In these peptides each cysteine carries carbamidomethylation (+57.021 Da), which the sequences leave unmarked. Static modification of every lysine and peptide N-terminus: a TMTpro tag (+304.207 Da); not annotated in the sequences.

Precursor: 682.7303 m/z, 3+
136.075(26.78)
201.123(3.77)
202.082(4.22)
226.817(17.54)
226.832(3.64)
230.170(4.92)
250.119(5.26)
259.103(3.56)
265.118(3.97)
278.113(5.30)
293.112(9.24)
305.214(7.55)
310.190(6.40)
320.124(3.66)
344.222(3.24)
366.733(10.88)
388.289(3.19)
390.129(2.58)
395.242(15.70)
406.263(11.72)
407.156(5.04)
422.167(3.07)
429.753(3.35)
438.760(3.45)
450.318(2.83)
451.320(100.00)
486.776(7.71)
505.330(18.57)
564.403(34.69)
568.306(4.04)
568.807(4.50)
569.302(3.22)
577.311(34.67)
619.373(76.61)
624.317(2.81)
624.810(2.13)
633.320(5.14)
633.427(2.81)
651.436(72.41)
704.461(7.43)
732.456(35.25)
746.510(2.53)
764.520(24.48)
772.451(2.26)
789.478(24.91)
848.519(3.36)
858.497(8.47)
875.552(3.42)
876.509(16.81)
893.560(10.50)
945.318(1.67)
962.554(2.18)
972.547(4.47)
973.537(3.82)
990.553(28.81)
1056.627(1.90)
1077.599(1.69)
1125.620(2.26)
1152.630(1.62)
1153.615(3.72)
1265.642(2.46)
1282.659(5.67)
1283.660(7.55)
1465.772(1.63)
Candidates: {"TVNIGSNYEISIK": "99%"}
Modifications: only the fixed ones
Chemical formula: C79[13C]14H154N18[15N]4O28
Monoisotopic mass: 2045.1654 Da
Error: +1.8 ppm
Bond coverage: 12 of 12
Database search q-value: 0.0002
Protein match: Probable UDP-glucose 4-epimerase (Bd1678, Q6MMF5)
Taxon: Bdellovibrio bacteriovorus
Measured neutral mass: 2045.169 Da
Annotated peaks: imm(Y) 136.075; internal IS 201.123; internal SN 202.082; internal NY-CO 250.119; internal GSN 259.103; internal YE-CO 265.118; internal NY 278.113; internal YE 293.112; tag ion 305.214; b1 406.263; internal NYE 407.156; internal GSNY 422.167; y1 451.320; b2 505.330; y2 564.403; b3 619.373; y3-H2O 633.427; y3 651.436; a4 704.461; b4 732.456; y4-H2O 746.510; y4 764.520; b5-NH3 772.451; b5 789.478; a6 848.519; b6-H2O 858.497; y5-H2O 875.552; b6 876.509; y5 893.560; a7 962.554; b7-H2O 972.547; b7 990.553; y6 1056.627; a8 1125.620; b8 1153.615; b9-NH3 1265.642; b9 1282.659; b9 isotope 1283.660

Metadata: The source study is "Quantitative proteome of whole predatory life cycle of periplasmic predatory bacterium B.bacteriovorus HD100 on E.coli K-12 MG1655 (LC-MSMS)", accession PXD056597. Organism: Bdellovibrio bacteriovorus HD100. Conditions of this sample: strain: HD100 and K-12 MG1655; material: cell pellet; genotype: wild type; medium: Ca/HEPES buffer. The enzyme used for digestion was trypsin. The peptides were measured on Orbitrap Fusion Lumos.